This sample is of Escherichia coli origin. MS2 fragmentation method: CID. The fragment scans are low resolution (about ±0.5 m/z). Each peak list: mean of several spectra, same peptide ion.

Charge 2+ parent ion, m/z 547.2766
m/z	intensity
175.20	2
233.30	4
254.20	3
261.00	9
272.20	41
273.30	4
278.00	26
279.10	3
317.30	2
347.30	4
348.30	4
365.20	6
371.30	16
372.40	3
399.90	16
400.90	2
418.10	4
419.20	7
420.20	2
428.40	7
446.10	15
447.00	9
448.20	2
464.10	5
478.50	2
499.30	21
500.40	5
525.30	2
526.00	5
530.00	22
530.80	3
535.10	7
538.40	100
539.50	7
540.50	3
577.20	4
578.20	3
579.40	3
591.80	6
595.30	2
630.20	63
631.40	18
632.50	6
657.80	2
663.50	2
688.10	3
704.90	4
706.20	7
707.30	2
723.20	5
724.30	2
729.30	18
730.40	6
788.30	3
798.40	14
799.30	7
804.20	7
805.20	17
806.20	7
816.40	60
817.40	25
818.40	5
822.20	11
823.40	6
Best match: YNSVMQVPR (99%)
Elemental formula: C47H76N14O14S | Share of listed intensity explained: 73% | Bonds covered: 7 of 8 | Protein: Large ribosomal subunit protein uL5 (rplE, P62399) | Position in protein: 22-30 | Order not fixed by the main ion series: Y1-N2
Peak assignments:
175.20	2	y1
233.30	4	?
254.20	3	?
261.00	9	b2-17
272.20	41	y2
273.30	4	?
278.00	26	b2
279.10	3	?
317.30	2	?
347.30	4	?
348.30	4	?
365.20	6	?
371.30	16	y3
372.40	3	y3 M+1
399.90	16	y7-18(2+)
400.90	2	?
418.10	4	?
419.20	7	?
420.20	2	?
428.40	7	?
446.10	15	b4-18
447.00	9	?
448.20	2	?
464.10	5	b4
478.50	2	?
499.30	21	y4
500.40	5	y4 M+1
525.30	2	?
526.00	5	?
530.00	22	?
530.80	3	?
535.10	7	?
538.40	100	precursor-18(2+)
539.50	7	?
540.50	3	?
577.20	4	b5-18
578.20	3	?
579.40	3	?
591.80	6	?
595.30	2	b5
630.20	63	y5
631.40	18	?
632.50	6	?
657.80	2	?
663.50	2	?
688.10	3	?
704.90	4	?
706.20	7	b6-17
707.30	2	b6-17 M+1
723.20	5	b6
724.30	2	b6 M+1
729.30	18	y6
730.40	6	y6 M+1
788.30	3	?
798.40	14	y7-18
799.30	7	?
804.20	7	?
805.20	17	b7-17
806.20	7	b7-17 M+1
816.40	60	y7
817.40	25	y7 M+1
818.40	5	?
822.20	11	b7
823.40	6	?